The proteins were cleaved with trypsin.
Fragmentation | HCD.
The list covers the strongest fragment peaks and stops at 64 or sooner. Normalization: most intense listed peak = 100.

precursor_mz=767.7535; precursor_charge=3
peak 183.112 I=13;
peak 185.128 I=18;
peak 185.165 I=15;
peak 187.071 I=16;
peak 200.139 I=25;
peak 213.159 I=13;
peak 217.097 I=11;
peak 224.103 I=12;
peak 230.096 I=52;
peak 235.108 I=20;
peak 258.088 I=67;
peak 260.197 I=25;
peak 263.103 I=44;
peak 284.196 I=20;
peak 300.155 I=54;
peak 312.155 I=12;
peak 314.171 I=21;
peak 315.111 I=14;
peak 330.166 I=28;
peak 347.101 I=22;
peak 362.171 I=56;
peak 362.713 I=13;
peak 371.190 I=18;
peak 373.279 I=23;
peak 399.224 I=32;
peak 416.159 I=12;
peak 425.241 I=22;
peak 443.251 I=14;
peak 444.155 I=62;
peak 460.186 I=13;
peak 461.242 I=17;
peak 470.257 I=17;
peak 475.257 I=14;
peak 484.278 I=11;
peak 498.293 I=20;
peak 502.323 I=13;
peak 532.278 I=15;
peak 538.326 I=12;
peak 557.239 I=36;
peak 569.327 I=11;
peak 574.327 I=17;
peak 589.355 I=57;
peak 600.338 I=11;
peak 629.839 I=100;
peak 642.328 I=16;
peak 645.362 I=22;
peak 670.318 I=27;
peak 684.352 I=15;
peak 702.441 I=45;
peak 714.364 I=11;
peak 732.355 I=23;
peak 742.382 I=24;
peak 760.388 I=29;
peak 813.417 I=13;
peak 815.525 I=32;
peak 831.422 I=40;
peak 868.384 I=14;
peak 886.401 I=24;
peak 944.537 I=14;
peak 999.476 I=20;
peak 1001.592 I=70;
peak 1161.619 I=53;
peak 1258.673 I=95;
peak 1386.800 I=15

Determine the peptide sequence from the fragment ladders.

The precursor's neutral mass is 2300.239 Da, given m/z 767.7535 and charge 3+.

y series, C-terminal end first, starting from the mass of water plus a proton (19.018):
y2 260.197: +241.179 = tentatively K + L/I, order unknown
y3 373.279: +113.082 = L/I
y4 502.323: +129.044 = E
y5 589.355: +87.032 = S
y6 702.441: +113.086 = L/I
y7 815.525: +113.084 = L/I
y(n) 1001.592: +186.067 = tentatively W, or A + D, or E + G, order unknown
y(n) 1161.619: +160.027 = C(+57.02)
y(n) 1258.673: +97.054 = P
Step from the last y ion to MH+: 1042.57 = a gap that this step does not resolve

From a start of one proton (1.007), the b ions read from the N-terminal end:
b2 263.103: +262.096 = tentatively D + F, or M + M, order unknown
b3 362.171: +99.068 = V
b4 461.242: +99.071 = V
b5 574.327: +113.085 = L/I
b6 645.362: +71.035 = A
b7 760.388: +115.026 = D
b8 831.422: +71.034 = A

Between the cleavages of b 831.422 and y 1258.673, by the precursor mass: 212.16 = tentatively L/I + V, order unknown

Reading, N- to C-terminus: <262.096>VVLADA<212.16>PC(cam)<186.067>LLSEL<241.179> (unresolved stretches are given as masses). Mass does not tell L from I, so L stands for either.

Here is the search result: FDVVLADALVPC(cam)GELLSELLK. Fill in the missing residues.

262.096: FD, 262.095 by calculation
212.16: LV, 212.152 by calculation
186.067: GE, 186.064 by calculation
241.179: LK, 241.179 by calculation
Calculated mass 2300.234 Da; observed 2300.239 Da.

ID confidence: almost certain, 99%
Annotation: 260.20 (y2), 373.28 (y3), 502.32 (y4), 589.36 (y5), 702.44 (y6), 815.53 (y7), 1001.59 (y9), 1161.62 (y10), 1258.67 (y11), 629.84 (y11++), 263.10 (b2), 362.17 (b3), 461.24 (b4), 574.33 (b5), 645.36 (b6), 760.39 (b7), 831.42 (b8), 742.38 (b7-H2O), 813.42 (b8-H2O), 235.11 (a2), 185.13 (int. LA), 185.17 (int. VL-CO), 187.07 (int. AD), 213.16 (int. VL), 284.20 (int. VLA), 300.16 (int. LAD), 312.16 (int. LSE-H2O), 314.17 (int. DVV), 315.11 (int. PC(cam)G), 330.17 (int. LSE), 347.10 (int. C(cam)GE), 371.19 (int. LADA), 399.22 (int. VLAD), 443.25 (int. ELLS), 444.16 (int. PC(cam)GE), 460.19 (int. C(cam)GEL), 557.24 (int. PC(cam)GEL)